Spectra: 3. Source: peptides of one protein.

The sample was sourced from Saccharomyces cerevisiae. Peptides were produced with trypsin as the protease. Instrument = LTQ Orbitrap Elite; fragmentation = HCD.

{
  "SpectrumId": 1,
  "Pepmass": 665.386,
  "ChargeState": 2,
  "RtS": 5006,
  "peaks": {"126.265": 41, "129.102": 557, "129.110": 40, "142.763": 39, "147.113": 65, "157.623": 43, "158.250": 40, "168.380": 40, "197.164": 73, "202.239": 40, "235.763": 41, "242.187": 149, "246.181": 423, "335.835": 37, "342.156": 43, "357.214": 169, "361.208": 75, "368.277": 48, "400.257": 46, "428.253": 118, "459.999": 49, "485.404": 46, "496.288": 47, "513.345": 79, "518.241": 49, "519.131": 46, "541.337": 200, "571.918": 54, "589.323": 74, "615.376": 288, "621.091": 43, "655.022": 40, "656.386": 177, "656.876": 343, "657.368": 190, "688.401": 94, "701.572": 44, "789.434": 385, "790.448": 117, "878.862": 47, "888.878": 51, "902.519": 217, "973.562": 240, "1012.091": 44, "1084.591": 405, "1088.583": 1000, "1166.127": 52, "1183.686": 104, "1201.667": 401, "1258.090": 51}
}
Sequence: KIDAITVK[+100.0160]DVK
Chance of being right: 99%
Next best: none
Ions assigned:
129.102	y1-H2O
147.113	y1
242.187	b2
246.181	y2
357.214	b3
361.208	y3
400.257	a4
428.253	b4
541.337	b5
589.323	y4
656.386	precursor-H2O(2+)
656.876	precursor-NH3(2+)
789.434	y6
902.519	y7
973.562	y8
1084.591	b9
1088.583	y9
1201.667	y10

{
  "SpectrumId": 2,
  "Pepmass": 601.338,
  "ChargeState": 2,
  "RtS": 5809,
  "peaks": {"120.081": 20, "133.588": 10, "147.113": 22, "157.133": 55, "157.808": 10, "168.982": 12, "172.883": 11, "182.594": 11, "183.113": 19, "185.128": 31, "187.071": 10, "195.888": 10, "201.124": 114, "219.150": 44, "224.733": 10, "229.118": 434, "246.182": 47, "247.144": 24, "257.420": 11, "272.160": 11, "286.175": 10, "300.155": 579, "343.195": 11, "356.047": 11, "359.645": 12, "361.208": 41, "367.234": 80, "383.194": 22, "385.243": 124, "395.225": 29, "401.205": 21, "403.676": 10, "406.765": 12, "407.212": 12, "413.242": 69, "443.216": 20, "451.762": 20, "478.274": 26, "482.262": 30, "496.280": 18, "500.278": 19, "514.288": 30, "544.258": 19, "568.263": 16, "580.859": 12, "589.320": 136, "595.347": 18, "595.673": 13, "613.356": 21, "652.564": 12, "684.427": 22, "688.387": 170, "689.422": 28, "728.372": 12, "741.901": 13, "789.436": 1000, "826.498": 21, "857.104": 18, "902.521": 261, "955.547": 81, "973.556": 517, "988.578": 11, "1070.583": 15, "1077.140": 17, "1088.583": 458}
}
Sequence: IDAITVK[+100.0160]DVK
Chance of being right: 99%
Next best: none
Ions assigned:
147.113	y1
157.133	int(AI-CO)
185.128	int(AI)
187.071	int(DA)
201.124	a2
229.118	b2
246.182	y2
272.160	a3
286.175	int(AIT)
300.155	b3
343.195	y3-H2O
361.208	y3
385.243	a4
395.225	y6(2+)
401.205	int(DAIT)
413.242	b4
443.216	int(VK[+100.0160]D)
451.762	y7(2+)
478.274	y8-H2O(2+)
496.280	b5-H2O
514.288	b5
544.258	int(TVK[+100.0160]D)
589.320	y4
595.347	b6-H2O
613.356	b6
688.387	y5
789.436	y6
902.521	y7
955.547	y8-H2O
973.556	y8
1070.583	y9-H2O
1088.583	y9

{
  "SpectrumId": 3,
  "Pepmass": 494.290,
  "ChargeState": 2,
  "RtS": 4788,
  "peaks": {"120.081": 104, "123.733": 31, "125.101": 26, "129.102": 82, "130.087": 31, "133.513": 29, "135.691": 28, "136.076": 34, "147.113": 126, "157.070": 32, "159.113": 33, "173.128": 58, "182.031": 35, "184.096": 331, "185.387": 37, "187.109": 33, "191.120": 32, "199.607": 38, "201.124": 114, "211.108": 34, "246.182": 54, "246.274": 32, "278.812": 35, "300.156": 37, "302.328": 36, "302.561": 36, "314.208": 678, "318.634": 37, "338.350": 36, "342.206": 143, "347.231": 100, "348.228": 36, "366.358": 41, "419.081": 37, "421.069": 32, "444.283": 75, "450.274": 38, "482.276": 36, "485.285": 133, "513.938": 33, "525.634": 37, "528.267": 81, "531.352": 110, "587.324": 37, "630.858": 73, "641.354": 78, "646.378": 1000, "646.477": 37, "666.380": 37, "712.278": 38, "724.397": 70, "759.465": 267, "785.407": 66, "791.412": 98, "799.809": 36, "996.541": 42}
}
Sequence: K[+100.0160]IDAITVK
Chance of being right: 99%
Next best: none
Ions assigned:
129.102	y1-H2O
130.087	y1-NH3
147.113	y1
201.124	a1
246.182	y2
300.156	int(IDA)
314.208	a2
342.206	b2
347.231	y3
485.285	precursor-H2O(2+)
528.267	b4
531.352	y5
641.354	b5
646.378	y6
724.397	b6-H2O
759.465	y7

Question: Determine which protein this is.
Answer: Cytochrome b-c1 complex subunit 1, mitochondrial (COR1, P07256).

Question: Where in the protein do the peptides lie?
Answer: KIDAITVK (409-416), KIDAITVKDVK (409-419), IDAITVKDVK (410-419).

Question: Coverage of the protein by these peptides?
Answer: 2%, that is 11 of 457 residues.